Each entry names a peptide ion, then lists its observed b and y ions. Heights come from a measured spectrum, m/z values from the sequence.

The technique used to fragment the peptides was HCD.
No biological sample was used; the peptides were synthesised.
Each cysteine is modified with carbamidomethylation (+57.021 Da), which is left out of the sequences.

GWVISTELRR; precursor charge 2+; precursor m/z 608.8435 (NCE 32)
175.119=40 y1;244.108=100 b2
331.220=2 y2;337.701=2 y5(2+)
343.176=45 b3;381.217=4 y6(2+)
437.759=13 y7(2+);444.304=11 y3
456.261=4 b4;487.293=23 y8(2+)
543.293=1 b5;573.347=3 y4
674.394=6 y5;761.426=22 y6
773.383=1 b7;874.510=19 y7
886.467=1 b8;973.579=7 y8
1042.568=15 b9

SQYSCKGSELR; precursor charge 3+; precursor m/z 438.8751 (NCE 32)
175.119=11 y1;216.098=36 b2
252.642=1 y4(2+);288.203=35 y2
345.201=10 y6(2+);379.161=3 b3
417.246=6 y3;425.216=32 y7(2+)
466.193=1 b4;468.732=51 y8(2+)
504.278=14 y4;550.264=56 y9(2+)
561.299=100 y5;614.293=1 y10(2+)
689.394=40 y6;849.425=16 y7
936.457=9 y8

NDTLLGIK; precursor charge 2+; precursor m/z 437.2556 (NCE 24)
147.113=26 y1;215.655=1 y4(2+)
230.077=52 b2;260.197=6 y2
272.197=1 y5(2+);317.218=70 y3
322.721=2 y6(2+);331.125=8 b3
380.234=1 y7(2+);430.302=56 y4
444.209=3 b4;543.386=52 y5
557.293=1 b5;614.314=1 b6
644.434=100 y6;727.398=1 b7
759.461=38 y7

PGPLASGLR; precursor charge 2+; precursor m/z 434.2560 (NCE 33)
155.081=49 b2;175.119=37 y1
252.134=8 b3;288.203=5 y2
345.224=7 y3;357.219=54 y7(2+)
365.218=5 b4;432.257=31 y4
503.294=91 y5;616.378=41 y6
713.430=42 y7;770.452=100 y8

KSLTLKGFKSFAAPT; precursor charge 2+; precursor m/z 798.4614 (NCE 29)
120.066=1 y1;216.134=2 b2
217.118=100 y2;288.155=13 y3
329.218=3 b3;430.266=3 b4
502.319=1 b9(2+);543.350=7 b5
545.835=1 b10(2+);619.369=2 b11(2+)
654.887=8 b12(2+);671.445=10 b6
690.406=47 b13(2+);690.898=25 y13(2+)
721.388=2 y7;728.466=2 b7
734.414=3 y14(2+);738.932=8 b14(2+)
868.456=1 y8;875.535=6 b8
925.478=5 y9;1003.630=4 b9
1053.573=6 y10;1090.662=2 b10
1166.657=3 y11;1237.730=2 b11
1267.704=2 y12;1308.767=11 b12
1379.805=38 b13;1380.789=20 y13
1467.821=1 y14

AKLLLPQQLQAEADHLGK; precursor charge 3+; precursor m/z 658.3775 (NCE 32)
147.113=6 y1;200.139=36 b2
204.134=19 y2;313.223=22 b3
317.218=16 y3;318.726=2 b6(2+)
320.674=1 y6(2+);382.755=6 b7(2+)
385.196=2 y7(2+);420.714=5 y8(2+)
426.307=34 b4;446.784=7 b8(2+)
454.277=36 y4;484.743=2 y9(2+)
539.392=67 b5;541.285=2 y10(2+)
569.304=14 y5;605.315=1 y11(2+)
636.444=5 b6;640.341=28 y6
669.344=5 y12(2+);717.870=100 y13(2+)
764.503=17 b7;769.384=31 y7
774.412=22 y14(2+);828.957=1 b15(2+)
830.954=2 y15(2+);840.421=77 y8
887.497=3 y16(2+);892.561=24 b8
968.480=39 y9;1005.646=8 b9
1081.564=31 y10;1133.704=2 b10
1209.622=16 y11;1337.681=3 y12
1434.734=9 y13;1519.848=1 b14

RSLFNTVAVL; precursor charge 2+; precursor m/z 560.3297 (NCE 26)
132.102=10 y1;231.170=22 y2
302.207=4 y3;357.224=1 b3
360.195=12 b6(2+);401.276=1 y4
409.730=30 b7(2+);445.248=45 b8(2+)
494.782=5 b9(2+);504.293=2 b4
618.336=3 b5;719.383=18 b6
818.452=30 b7;889.489=100 b8
988.557=21 b9

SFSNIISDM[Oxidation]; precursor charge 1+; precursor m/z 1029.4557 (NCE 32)
166.053=31 y1;235.108=46 b2
281.080=37 y2;322.140=12 b3
368.112=36 y3;436.183=55 b4
481.196=29 y4;549.267=100 b5
594.280=4 y5;662.351=11 b6
749.383=2 b7;864.410=1 b8

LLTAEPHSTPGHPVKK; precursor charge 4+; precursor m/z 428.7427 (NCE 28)
147.113=6 y1;227.175=25 b2
236.168=8 y4(2+);275.208=6 y2
304.698=1 y5(2+);363.205=5 y10(3+)
381.735=7 y7(2+);395.556=29 y11(3+)
432.259=3 y8(2+);438.570=5 y12(3+)
462.249=13 y13(3+);471.329=32 y4
475.775=6 y9(2+);495.932=100 y14(3+)
522.619=2 b15(3+);528.303=5 b5
533.626=11 y15(3+);544.304=18 y10(2+)
592.830=68 y11(2+);657.352=12 y12(2+)
692.870=25 y13(2+);743.394=16 y14(2+)
762.462=9 y7;950.542=7 y9

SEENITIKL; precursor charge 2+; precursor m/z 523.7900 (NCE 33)
132.102=21 y1;217.082=96 b2
260.197=100 y2;346.124=12 b3
373.281=20 y3;460.167=14 b4
474.329=51 y4;573.251=8 b5
587.413=16 y5;674.299=5 b6
701.456=25 y6;830.498=60 y7
959.541=5 y8

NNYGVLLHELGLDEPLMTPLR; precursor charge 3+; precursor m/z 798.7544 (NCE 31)
175.119=15 y1;385.256=19 y3
392.156=18 b3;414.244=40 y7(2+)
449.178=7 b4;456.240=13 b8(2+)
486.303=29 y4;520.762=33 b9(2+)
548.246=11 b5;577.304=8 b10(2+)
605.814=16 b11(2+);617.344=33 y5
661.330=10 b6;662.356=5 b12(2+)
719.870=26 b13(2+);730.428=18 y6
774.414=12 b7;784.391=9 b14(2+)
810.924=15 y14(2+);827.481=100 y7
832.918=6 b15(2+);867.466=9 y15(2+)
889.460=5 b16(2+);924.008=6 y16(2+)
956.523=25 y8;973.543=6 y17(2+)
1002.053=12 y18(2+);1040.516=8 b9
1071.550=35 y9;1083.585=47 y19(2+)
1153.600=7 b10;1184.634=10 y10
1241.656=36 y11;1438.733=5 b13
1483.782=12 y13;1567.775=8 b14
1620.841=7 y14

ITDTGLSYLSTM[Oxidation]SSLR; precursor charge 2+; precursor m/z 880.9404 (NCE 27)
175.119=8 y1;215.139=15 b2
288.203=3 y2;330.166=10 b3
375.235=4 y3;431.214=11 b4
462.267=11 y4;488.235=35 b5
537.268=1 y9(2+);580.784=1 y10(2+)
601.319=22 b6;609.302=10 y5
665.837=1 y12(2+);688.351=9 b7
710.350=21 y6;716.361=4 y13(2+)
773.875=2 y14(2+);797.382=80 y7
824.398=4 y15(2+);851.415=11 b8
910.466=59 y8;964.499=6 b9
1051.531=2 b10;1073.530=54 y9
1160.562=100 y10;1273.646=17 y11
1330.667=27 y12;1431.715=10 y13
1473.678=1 b14;1546.742=11 y14
1647.789=2 y15

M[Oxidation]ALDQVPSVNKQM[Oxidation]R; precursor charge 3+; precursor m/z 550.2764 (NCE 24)
175.119=1 y1;219.080=41 b2
289.658=1 y4(2+);322.154=1 y2
332.164=27 b3;346.679=2 y5(2+)
396.213=2 y6(2+);439.729=2 y7(2+)
447.191=7 b4;450.213=3 y3
488.256=71 y8(2+);537.790=26 y9(2+)
575.249=6 b5;578.308=2 y4
601.819=24 y10(2+);659.333=100 y11(2+)
664.337=1 b12(2+);674.318=6 b6
692.351=5 y5;715.875=97 y12(2+)
751.393=23 y13(2+);791.419=1 y6
858.403=1 b8;878.451=2 y7
957.471=1 b9;975.504=17 y8
1074.572=1 y9